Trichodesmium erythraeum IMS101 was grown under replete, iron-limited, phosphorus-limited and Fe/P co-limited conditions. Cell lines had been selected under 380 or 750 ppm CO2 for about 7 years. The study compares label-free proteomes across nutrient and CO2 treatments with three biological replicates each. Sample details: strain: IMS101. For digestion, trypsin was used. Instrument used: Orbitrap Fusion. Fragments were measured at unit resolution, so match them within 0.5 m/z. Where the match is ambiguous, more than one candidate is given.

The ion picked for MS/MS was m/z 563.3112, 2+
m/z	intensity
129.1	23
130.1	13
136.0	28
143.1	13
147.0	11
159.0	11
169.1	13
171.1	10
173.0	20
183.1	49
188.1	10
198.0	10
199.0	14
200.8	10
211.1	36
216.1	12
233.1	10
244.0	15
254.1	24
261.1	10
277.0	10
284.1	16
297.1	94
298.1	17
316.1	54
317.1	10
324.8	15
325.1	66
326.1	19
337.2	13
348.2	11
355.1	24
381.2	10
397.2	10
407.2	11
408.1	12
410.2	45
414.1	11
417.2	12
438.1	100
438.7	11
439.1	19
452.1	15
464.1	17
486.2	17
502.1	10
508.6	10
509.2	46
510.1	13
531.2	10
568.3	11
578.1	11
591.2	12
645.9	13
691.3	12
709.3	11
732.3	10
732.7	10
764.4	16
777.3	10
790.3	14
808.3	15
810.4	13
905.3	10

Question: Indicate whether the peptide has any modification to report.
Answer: The answer is yes: cyclisation to pyroglutamate on the N-terminus.

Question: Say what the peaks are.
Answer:
m/z 316.1: y3 +PIS
m/z 417.2: y4 +T
m/z 169.1: b2 +[-17.0265]-QG
m/z 325.1: b4 +GV
m/z 438.1: b5 +I
m/z 509.2: b6 +A
m/z 709.3: b8 +SI
m/z 810.4: b9 +T
m/z 691.3: b8-H2O
m/z 198.0: a3
m/z 297.1: a4
m/z 410.2: a5
m/z 510.1: b6 isotope

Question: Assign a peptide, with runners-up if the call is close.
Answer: [-17.0265]-QGGVIASITPIS, 0.99

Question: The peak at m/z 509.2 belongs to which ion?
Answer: For m/z 509.2, the assignment is b6: the first 6 residues (QGGVIA), charge 1+.

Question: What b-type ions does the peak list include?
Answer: b2, b4, b5, b6, b8 and b9.

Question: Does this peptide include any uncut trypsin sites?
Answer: No missed sites.